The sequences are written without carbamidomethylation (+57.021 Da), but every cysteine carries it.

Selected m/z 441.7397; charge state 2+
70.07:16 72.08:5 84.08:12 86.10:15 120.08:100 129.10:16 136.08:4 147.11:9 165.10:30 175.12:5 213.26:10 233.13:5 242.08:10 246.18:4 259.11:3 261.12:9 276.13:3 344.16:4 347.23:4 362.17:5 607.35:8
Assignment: FQPYTVK
Conf.: 0.99
Next best: none close
PTMs: none | Calculated monoisotopic mass: 881.4647 Da | Precursor mass error: +0.2 ppm | Share of listed intensity explained: 75% | Bond coverage: 4 of 6 | Neutral mass: 881.465 Da | Residues whose order the peaks leave open: F1-Q2, P3-Y4
Assigned peaks:
y1: 147.11
y2: 246.18
y3: 347.23
y5: 607.35
b2: 276.13
y1-H2O: 129.10
b2-NH3: 259.11
int. PY-CO: 233.13
int. PY: 261.12
int. PYT-H2O: 344.16
int. PYT: 362.17
imm P: 70.07
imm V: 72.08
imm K-NH3: 84.08
imm F: 120.08
imm Y: 136.08

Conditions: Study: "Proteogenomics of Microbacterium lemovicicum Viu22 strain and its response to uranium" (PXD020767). Sampled organism(s): Microbacterium sp. LEw-1055. Sample conditions: strain: Viu22. Digested with trypsin. The instrument was Q Exactive HF.